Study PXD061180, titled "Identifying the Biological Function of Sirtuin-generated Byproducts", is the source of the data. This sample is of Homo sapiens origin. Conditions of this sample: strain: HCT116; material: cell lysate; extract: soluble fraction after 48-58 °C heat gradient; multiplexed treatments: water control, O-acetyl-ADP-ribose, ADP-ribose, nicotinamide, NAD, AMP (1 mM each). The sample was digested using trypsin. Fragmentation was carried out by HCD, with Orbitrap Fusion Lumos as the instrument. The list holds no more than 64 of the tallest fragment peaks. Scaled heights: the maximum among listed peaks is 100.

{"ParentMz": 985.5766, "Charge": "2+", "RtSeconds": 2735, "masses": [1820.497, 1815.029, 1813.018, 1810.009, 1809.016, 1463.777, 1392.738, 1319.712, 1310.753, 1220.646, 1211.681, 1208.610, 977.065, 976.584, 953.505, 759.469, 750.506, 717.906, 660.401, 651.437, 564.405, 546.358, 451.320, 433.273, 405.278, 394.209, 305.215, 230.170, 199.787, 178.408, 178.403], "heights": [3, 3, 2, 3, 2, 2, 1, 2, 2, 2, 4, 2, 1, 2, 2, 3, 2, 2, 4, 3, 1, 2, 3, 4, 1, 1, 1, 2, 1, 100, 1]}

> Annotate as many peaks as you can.
305.215 -> whole tag, 405.278 -> a1, 433.273 -> b1, 451.320 -> y1, 546.358 -> b2, 564.405 -> y2, 651.437 -> y3, 660.401 -> b3, 750.506 -> y4, 759.469 -> b4, 977.065 -> p-17(2+), 1211.681 -> y9, 1220.646 -> b9, 1310.753 -> y10, 1319.712 -> b10

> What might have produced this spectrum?
[TMTpro]-QLNVGTSTDVSLK[TMTpro] (prob. 99%)

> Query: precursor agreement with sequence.
+2.3 ppm, based on a calculated m/z of 985.5743.

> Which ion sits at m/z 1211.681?
That's y9 at m/z 1211.681, in other words the last 9 residues (GTSTDVSLK), charge 1+.

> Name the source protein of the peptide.
Filamin-C (FLNC, Q14315), residues 1956 to 1968.

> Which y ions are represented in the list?
y1, y2, y3, y4, y9 and y10.